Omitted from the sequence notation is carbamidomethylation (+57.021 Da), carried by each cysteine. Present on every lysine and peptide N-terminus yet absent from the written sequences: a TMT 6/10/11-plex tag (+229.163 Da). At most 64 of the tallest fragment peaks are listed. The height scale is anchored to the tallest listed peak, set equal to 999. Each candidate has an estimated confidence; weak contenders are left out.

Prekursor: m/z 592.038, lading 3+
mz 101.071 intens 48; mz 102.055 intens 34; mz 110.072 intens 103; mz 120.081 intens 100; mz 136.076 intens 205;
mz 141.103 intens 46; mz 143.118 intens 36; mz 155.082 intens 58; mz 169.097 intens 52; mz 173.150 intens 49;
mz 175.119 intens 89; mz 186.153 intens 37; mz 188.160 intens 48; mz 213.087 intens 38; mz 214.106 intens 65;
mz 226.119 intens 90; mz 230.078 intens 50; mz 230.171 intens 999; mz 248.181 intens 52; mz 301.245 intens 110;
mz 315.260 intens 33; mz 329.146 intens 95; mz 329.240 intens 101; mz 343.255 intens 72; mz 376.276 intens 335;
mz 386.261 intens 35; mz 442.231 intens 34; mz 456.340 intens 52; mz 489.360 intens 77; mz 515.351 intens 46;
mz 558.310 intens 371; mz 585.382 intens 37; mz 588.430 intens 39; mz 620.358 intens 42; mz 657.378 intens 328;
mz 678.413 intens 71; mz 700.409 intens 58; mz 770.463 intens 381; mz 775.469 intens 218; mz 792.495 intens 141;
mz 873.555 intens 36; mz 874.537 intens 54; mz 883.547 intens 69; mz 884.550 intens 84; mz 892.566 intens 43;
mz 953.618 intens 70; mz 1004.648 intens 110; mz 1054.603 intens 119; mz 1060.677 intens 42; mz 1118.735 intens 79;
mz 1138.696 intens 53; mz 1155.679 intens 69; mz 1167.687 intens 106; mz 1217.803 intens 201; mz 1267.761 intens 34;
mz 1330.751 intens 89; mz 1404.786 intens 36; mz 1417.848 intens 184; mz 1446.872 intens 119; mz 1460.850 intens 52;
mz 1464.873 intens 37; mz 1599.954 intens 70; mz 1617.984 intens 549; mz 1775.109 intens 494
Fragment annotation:
136.076 → Y immonium
230.171 → tag ion
301.245 → a1
329.146 → NDV internal
329.240 → b1
376.276 → y1
442.231 → NDVL internal
515.351 → y2-17
558.310 → b3
657.378 → b4
678.413 → y3-17
770.463 → b5
775.469 → y4-17
792.495 → y4
874.537 → y5-17
883.547 → b6
1004.648 → y6
Matches: {"VNDVLIVPYRK": 0.99}
Elemental formula: C77[13C]8H142N18[15N]2O20; Calculated monoisotopic mass: 1773.0918 Da; Bond coverage: 7 of 10; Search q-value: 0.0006; Protein match: Zinc finger protein 638 (ZNF638, Q14966); Residues: 703-713; Species: Homo sapiens; Precursor neutral mass: 1773.092 Da; Order not shown by the fragments: N2-D3, P8-R10

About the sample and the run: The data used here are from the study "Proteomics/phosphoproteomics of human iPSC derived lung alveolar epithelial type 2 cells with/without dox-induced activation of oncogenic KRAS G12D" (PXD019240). The sample was sourced from Homo sapiens. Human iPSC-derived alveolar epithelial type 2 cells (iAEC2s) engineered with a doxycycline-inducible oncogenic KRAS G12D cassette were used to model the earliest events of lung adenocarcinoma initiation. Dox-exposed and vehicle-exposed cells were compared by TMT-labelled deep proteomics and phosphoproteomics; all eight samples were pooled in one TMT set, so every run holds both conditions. Recorded for this sample: strain: iPSC line with NKX2-1 GFP and SFTPC tdTomato reporters; material: iPSC-derived alveolar epithelial type 2 cells; genotype: doxycycline-inducible KRAS G12D in AAVS1; extract: whole proteome; tmt mix: doxycycline vs vehicle. The enzyme used for digestion was trypsin. Data were collected on Q Exactive HF-X. Fragment peaks have been charge-reduced to 1+ wherever their charge could be determined.